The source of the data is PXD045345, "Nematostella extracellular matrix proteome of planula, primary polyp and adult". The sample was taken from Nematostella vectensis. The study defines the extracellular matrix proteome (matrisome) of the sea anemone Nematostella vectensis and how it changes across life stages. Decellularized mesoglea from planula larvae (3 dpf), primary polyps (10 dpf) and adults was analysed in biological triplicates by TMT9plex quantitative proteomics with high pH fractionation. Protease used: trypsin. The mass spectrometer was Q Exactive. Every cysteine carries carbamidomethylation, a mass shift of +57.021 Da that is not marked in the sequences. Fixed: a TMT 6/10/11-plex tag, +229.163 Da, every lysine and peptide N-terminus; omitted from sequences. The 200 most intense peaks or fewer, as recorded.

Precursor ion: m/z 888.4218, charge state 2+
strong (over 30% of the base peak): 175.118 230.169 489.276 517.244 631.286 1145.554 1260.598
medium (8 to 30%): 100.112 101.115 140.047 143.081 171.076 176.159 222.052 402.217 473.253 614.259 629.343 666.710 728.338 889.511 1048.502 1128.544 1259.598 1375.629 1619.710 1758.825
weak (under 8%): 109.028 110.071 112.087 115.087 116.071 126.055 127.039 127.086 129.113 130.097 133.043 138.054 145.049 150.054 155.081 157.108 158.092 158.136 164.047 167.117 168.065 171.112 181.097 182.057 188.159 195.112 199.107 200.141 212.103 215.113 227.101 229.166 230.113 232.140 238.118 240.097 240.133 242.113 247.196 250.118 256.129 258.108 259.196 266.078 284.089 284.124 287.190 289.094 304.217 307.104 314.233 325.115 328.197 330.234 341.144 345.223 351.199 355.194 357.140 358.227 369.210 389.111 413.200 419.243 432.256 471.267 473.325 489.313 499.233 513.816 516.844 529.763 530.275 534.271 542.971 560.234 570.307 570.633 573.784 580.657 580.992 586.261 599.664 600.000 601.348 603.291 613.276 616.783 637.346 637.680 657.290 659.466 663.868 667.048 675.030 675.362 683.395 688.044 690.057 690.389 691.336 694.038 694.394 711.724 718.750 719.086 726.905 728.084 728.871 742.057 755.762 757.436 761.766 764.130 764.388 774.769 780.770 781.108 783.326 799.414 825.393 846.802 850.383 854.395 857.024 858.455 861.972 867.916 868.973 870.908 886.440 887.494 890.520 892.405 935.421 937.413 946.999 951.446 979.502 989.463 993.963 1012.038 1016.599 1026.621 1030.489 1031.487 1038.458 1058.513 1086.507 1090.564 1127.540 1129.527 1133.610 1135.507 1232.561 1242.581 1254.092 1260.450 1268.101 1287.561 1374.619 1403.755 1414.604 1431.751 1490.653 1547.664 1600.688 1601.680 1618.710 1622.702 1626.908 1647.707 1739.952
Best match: GDDNPPPYSDGSIGR
Confidence: 0.99
Not ruled out: none found
Molecular formula: C72[13C]4H115N20[15N]O28
Monoisotopic mass: 1774.8325 Da
Share of listed intensity explained: 47%
Backbone bonds with an ion: 13 of 14
Protein: Neuroglian (NEMVEDRAFT_v1g240518, A7RT95)
Residues: 1286-1300
Species: Nematostella vectensis
Precursor neutral mass: 1774.829 Da
Stretches of unproven order: S9-D10
Ion assignments:
175.118 → y1
232.140 → y2
345.223 → y3
432.256 → y4
489.276 → y5
691.336 → y7
854.395 → y8
951.446 → y9
1048.502 → y10
1145.554 → y11
1259.598 → y12
1374.619 → y13
287.190 → b1
402.217 → b2
517.244 → b3
631.286 → b4
728.338 → b5
825.393 → b6
1287.561 → b10
157.108 → y1-18
158.092 → y1-17
215.113 → y2-17
328.197 → y3-17
471.267 → y5-18
1030.489 → y10-18
1127.540 → y11-18
1242.581 → y12-17
499.233 → b3-18
613.276 → b4-18
614.259 → b4-17
259.196 → a1
603.291 → a4
167.117 → internal PP-28
171.112 → internal IG
195.112 → internal PP
212.103 → internal NP
560.234 → internal PPYSD
657.290 → internal PPPYSD
112.087 → Imm-R-17
129.113 → Imm-R
230.169 → cleaved tag